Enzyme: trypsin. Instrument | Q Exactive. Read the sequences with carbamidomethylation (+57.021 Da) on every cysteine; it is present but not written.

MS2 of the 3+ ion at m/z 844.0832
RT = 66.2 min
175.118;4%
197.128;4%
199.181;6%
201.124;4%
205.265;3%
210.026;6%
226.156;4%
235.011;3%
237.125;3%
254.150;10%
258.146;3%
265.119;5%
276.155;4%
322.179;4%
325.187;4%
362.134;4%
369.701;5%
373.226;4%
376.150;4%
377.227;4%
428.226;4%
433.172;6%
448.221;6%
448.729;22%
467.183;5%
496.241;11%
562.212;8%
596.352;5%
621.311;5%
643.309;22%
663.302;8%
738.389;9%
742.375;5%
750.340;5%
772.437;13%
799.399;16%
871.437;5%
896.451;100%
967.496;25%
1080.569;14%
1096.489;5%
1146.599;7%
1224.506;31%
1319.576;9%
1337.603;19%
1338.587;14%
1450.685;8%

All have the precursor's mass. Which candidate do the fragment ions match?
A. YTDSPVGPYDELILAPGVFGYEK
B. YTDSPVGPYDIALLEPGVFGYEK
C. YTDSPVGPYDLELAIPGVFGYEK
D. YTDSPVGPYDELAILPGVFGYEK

Pick A, YTDSPVGPYDELILAPGVFGYEK.

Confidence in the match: 99%
Peak assignments: 276.155 is y2, 496.241 is y4, 643.309 is y5, 742.375 is y6, 799.399 is y7, 896.451 is y8, 448.729 is y8++, 967.496 is y9, 1080.569 is y10, 265.119 is b2, 467.183 is b4, 663.302 is b6, 1224.506 is b11, 1337.603 is b12, 1450.685 is b13, 258.146 is y2-H2O, 362.134 is b3-H2O, 1319.576 is b12-H2O, 237.125 is a2, 197.128 is internal PV, 254.150 is internal PVG, 325.187 is internal APGV, 376.150 is internal PYD, 433.172 is internal GPYD